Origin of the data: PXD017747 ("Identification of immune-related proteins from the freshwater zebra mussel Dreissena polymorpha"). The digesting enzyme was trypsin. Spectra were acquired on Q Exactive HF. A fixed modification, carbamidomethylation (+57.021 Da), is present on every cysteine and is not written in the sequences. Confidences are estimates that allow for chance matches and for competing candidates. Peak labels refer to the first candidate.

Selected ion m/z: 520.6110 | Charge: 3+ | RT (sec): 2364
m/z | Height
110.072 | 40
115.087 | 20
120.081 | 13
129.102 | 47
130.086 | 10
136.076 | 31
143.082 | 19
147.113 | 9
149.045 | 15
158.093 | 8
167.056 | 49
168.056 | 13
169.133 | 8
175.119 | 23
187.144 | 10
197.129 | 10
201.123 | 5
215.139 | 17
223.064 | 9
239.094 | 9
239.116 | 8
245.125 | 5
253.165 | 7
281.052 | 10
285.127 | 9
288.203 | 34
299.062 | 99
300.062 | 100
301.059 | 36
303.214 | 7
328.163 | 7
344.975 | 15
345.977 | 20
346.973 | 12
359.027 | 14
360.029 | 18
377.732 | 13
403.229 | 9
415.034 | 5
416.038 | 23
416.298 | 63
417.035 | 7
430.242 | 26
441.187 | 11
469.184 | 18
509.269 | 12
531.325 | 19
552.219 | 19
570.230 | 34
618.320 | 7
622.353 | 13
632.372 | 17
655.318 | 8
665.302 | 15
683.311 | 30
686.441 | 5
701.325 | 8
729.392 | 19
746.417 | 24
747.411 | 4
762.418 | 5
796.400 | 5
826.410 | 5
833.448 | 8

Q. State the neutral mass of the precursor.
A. Take the m/z, subtract 1.00728, multiply what remains by 3, and you get 1558.811 Da.

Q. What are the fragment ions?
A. {"imm. H": 110.072, "y1-H2O": 129.102, "y1-NH3": 130.086, "imm. Y": 136.076, "y1": 147.113, "y2": 303.214, "y3": 416.298, "b4-H2O": 469.184, "y4": 531.325, "b5-H2O": 570.230, "y5": 632.372, "b6-H2O": 683.311, "b6": 701.325, "y6-NH3": 729.392, "y6": 746.417, "b7-H2O": 796.400}

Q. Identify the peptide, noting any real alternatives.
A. EGYHTLLNTDIRK
How sure: 0.99

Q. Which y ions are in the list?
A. y1, y2, y3, y4, y5 and y6.

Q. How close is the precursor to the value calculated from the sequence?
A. The m/z should be 520.6107 in theory, so the error is +0.5 ppm.